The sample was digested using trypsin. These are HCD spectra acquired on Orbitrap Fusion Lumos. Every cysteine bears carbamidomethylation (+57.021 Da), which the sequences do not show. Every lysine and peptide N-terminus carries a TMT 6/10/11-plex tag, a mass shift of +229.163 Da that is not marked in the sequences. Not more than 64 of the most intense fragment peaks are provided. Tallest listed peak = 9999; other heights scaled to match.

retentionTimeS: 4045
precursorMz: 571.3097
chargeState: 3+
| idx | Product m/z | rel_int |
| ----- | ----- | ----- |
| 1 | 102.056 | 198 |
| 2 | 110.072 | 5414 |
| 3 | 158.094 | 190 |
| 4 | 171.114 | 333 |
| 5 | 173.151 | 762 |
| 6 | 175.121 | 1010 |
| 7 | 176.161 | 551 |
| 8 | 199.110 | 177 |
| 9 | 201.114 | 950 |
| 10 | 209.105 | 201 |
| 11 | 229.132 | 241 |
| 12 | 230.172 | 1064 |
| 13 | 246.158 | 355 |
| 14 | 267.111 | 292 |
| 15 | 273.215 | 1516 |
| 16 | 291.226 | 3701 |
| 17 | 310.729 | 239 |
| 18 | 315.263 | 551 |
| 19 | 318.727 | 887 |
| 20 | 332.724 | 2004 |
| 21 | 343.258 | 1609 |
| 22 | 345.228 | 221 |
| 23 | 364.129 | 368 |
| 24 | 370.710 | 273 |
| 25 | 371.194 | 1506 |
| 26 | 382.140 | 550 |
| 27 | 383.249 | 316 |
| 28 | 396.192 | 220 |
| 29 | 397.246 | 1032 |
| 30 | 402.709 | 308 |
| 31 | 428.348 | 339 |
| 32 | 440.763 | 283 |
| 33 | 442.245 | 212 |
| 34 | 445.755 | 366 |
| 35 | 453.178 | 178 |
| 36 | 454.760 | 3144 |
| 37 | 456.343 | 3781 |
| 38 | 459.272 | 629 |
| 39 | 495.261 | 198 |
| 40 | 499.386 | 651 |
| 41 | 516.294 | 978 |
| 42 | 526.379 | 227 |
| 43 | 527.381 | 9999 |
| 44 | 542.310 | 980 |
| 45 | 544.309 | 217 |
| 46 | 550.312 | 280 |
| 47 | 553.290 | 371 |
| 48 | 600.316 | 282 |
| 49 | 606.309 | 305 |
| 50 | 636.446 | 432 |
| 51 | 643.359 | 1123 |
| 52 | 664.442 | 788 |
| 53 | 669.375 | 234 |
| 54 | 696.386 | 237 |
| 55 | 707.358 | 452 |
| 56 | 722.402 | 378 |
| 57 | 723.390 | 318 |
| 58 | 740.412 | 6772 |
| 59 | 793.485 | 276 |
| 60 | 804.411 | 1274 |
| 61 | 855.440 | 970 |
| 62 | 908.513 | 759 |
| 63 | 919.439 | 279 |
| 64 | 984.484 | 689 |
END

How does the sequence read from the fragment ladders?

The precursor m/z of 571.3097 at charge 3+ translates to a neutral mass of 1710.907 Da.

Reading from the C-terminal end, the y series starts at water plus a proton (19.018):
y1 175.121: +156.103 = R
y2 246.158: +71.037 = A
y3 345.228: +99.070 = V
y4 459.272: +114.044 = N
y5 606.309: +147.037 = M(+15.99)
y6 707.358: +101.049 = T
y7 804.411: +97.053 = P
y8 919.439: +115.028 = D
MH+ minus the last y ion: 792.48 = a gap, not read here

With a proton (1.007) as the starting point, the b ladder from the N-terminus reads:
b1 343.258: +342.251 = L/I with the terminal +229.16
b2 456.343: +113.085 = L/I
b3 527.381: +71.038 = A
b4 664.442: +137.061 = H
b5 793.485: +129.043 = E
b6 908.513: +115.028 = D

So the match is LLAHEDPTM[+15.9949]NVAR, and its mass works out to 1710.893 Da. Caveat: nothing in these steps tells L from I.

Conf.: 99%
Assignments:
mz,ion
102.056,immonium E
110.072,immonium H
158.094,y1-NH3
171.114,internal VA
175.121,y1
199.110,internal PT
209.105,internal AH
229.132,y2-NH3
230.172,cleaved tag
246.158,y2
267.111,internal HE
315.263,a1
332.724,b4++
343.258,b1
345.228,y3
364.129,internal HED-H2O
370.710,y7-CH4SO++
382.140,internal HED
397.246,b5++
402.709,y7++
428.348,a2
442.245,y4-NH3
445.755,b6-H2O++
453.178,internal AHED
454.760,b6++
456.343,b2
459.272,y4
499.386,a3
527.381,b3
542.310,y5-CH4SO
606.309,y5
636.446,a4
643.359,y6-CH4SO
664.442,b4
707.358,y6
740.412,y7-CH4SO
793.485,b5
804.411,y7
855.440,y8-CH4SO
908.513,b6
919.439,y8
984.484,y9-CH4SO